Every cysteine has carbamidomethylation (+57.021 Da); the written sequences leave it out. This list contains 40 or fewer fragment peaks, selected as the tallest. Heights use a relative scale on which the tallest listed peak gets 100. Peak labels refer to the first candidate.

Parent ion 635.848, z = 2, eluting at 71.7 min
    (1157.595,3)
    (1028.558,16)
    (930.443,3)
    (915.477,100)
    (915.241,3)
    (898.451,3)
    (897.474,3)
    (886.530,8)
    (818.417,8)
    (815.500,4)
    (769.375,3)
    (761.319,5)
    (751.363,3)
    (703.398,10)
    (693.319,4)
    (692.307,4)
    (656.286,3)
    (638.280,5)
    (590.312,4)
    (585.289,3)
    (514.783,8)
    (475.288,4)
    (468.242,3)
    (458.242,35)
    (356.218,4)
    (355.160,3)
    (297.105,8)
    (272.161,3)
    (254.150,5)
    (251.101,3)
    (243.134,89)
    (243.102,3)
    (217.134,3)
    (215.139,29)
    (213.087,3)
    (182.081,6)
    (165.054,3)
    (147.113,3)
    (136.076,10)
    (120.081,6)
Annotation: 147.11 = y1; 213.09 = int PD; 215.14 = a2; 243.13 = b2; 356.22 = b3; 458.24 = y8(2+); 475.29 = y4; 514.78 = y9(2+); 590.31 = y5; 656.29 = int PDLDNT; 703.40 = y6; 818.42 = y7; 897.47 = y8-H2O; 898.45 = y8-NH3; 915.48 = y8; 1028.56 = y9; 1157.60 = y10
Best hit: LEIPDLDNTIK
Conf.: 99%
Other contenders: none
Mods: none
Chemical formula: C56H95N13O20
Calculated mass: 1269.6816 Da
Backbone bonds with an ion: 8 of 10
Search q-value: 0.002
Source protein: Very-long-chain 3-oxoacyl-CoA reductase (Hsd17b12, Q6P7R8)
Protein positions: 145-155
Protein's organism: Rattus norvegicus
Measured neutral mass: 1269.681 Da
Peptide ends: one end was not made by the enzyme
Order not fixed by the main ion series: N8-I10

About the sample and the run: The sample analysed here came from Rattus norvegicus. Sample conditions: material: decellularized polycaprolactone fiber reinforced biotube. Digestion: trypsin. Tandem mass spectra were obtained on Orbitrap Fusion by means of HCD fragmentation.